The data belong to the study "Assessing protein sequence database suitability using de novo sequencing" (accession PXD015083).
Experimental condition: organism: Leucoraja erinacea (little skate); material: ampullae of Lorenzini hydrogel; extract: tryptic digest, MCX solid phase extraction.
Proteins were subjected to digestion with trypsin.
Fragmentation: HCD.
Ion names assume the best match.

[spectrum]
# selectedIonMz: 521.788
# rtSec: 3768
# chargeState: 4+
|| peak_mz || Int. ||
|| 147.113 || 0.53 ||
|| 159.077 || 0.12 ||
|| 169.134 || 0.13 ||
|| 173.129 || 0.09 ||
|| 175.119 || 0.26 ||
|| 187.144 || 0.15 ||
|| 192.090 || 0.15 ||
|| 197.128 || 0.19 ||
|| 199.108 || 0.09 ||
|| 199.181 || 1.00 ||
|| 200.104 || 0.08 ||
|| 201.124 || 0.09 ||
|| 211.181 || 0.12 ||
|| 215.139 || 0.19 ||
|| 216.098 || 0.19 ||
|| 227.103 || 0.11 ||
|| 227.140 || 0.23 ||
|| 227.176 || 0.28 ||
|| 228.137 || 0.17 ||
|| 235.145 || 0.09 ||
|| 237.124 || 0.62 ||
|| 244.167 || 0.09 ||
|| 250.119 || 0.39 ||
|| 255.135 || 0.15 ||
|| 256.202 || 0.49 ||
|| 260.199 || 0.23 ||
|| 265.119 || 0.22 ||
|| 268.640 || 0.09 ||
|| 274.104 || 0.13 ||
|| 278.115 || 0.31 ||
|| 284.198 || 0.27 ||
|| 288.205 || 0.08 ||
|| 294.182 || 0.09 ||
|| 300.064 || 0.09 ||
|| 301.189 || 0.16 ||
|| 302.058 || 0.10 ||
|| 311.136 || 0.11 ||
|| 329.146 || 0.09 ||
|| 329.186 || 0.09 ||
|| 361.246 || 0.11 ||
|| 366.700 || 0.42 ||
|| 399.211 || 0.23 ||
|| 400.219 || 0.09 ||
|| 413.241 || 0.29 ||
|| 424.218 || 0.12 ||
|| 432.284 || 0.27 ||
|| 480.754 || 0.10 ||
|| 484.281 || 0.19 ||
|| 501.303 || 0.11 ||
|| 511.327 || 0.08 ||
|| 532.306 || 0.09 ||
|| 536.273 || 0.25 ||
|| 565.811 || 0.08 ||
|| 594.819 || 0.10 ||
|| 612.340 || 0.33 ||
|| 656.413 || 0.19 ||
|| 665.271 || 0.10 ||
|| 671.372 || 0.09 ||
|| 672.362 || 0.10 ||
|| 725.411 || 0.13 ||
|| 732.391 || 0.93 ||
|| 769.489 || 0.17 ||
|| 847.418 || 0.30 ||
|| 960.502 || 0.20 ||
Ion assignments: y1 175.119, y3 399.211, y4 536.273, y4²⁺ 268.640, y6 732.391, y6²⁺ 366.700, y7 847.418, y7²⁺ 424.218, y8 960.502, y8²⁺ 480.754, y10²⁺ 565.811, b2 284.198, b3 413.241, b4 484.281, b5 612.340, b6 725.411, a2 256.202, internal TGG 216.098, internal GGI 228.137, internal EAQ-H2O 311.136, internal EAQ 329.146
Best match: [Carbamidomethyl]-LLEAQIATGGIIDPVHSHR, moderate
Observed mass: 2083.123 Da